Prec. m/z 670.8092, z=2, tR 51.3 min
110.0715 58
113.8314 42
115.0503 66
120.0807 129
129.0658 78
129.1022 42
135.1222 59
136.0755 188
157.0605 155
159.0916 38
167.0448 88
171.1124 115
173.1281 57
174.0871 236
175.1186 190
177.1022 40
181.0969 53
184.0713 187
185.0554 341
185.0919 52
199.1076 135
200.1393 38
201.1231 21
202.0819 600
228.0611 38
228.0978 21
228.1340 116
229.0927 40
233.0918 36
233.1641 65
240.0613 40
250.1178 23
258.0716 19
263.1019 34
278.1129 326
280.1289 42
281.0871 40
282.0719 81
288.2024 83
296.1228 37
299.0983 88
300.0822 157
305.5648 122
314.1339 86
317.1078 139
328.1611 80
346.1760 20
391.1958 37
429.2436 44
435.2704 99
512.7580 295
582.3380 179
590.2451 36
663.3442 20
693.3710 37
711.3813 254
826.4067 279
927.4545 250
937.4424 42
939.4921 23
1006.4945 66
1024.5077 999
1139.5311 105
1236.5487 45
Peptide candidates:
  NSDPTDEFFLR	99%
Modifications: none | Elemental formula: C59H85N15O21 | Theoretical neutral mass: 1339.6044 Da | Precursor error: -0.4 ppm | Explained intensity: 69% | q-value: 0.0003 | Organism: Mus musculus | Observed mass: 1339.604 Da | Termini: one end was not made by the enzyme | Residues the ladder does not order: N1-S2
Explained peaks:
110.0715 58 "unassigned"
113.8314 42 "unassigned"
115.0503 66 "unassigned"
120.0807 129 "imm(F)"
129.0658 78 "unassigned"
129.1022 42 "unassigned"
135.1222 59 "unassigned"
136.0755 188 "unassigned"
157.0605 155 "unassigned"
159.0916 38 "unassigned"
167.0448 88 "unassigned"
171.1124 115 "PT-CO internal"
173.1281 57 "unassigned"
174.0871 236 "a2"
175.1186 190 "y1"
177.1022 40 "unassigned"
181.0969 53 "PT-H2O internal"
184.0713 187 "b2-H2O"
185.0554 341 "b2-NH3"
185.0919 52 "unassigned"
199.1076 135 "PT internal"
200.1393 38 "unassigned"
201.1231 21 "unassigned"
202.0819 600 "b2"
228.0611 38 "unassigned"
228.0978 21 "unassigned"
228.1340 116 "unassigned"
229.0927 40 "unassigned"
233.0918 36 "unassigned"
233.1641 65 "unassigned"
240.0613 40 "unassigned"
250.1178 23 "unassigned"
258.0716 19 "unassigned"
263.1019 34 "unassigned"
278.1129 326 "unassigned"
280.1289 42 "unassigned"
281.0871 40 "unassigned"
282.0719 81 "unassigned"
288.2024 83 "y2"
296.1228 37 "DPT-H2O internal"
299.0983 88 "b3-H2O"
300.0822 157 "b3-NH3"
305.5648 122 "unassigned"
314.1339 86 "DPT internal"
317.1078 139 "b3"
328.1611 80 "unassigned"
346.1760 20 "unassigned"
391.1958 37 "unassigned"
429.2436 44 "unassigned"
435.2704 99 "y3"
512.7580 295 "y8²⁺"
582.3380 179 "y4"
590.2451 36 "PTDEF internal"
663.3442 20 "unassigned"
693.3710 37 "y5-H2O"
711.3813 254 "y5"
826.4067 279 "y6"
927.4545 250 "y7"
937.4424 42 "unassigned"
939.4921 23 "unassigned"
1006.4945 66 "y8-H2O"
1024.5077 999 "y8"
1139.5311 105 "y9"
1236.5487 45 "unassigned"

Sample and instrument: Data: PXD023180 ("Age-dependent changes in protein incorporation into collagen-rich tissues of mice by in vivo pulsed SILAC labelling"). Sampled organism(s): Mus musculus. Sample details: treatment: pulsed SILAC heavy lysine diet. Protease for the digest: trypsin. Fragmented using HCD.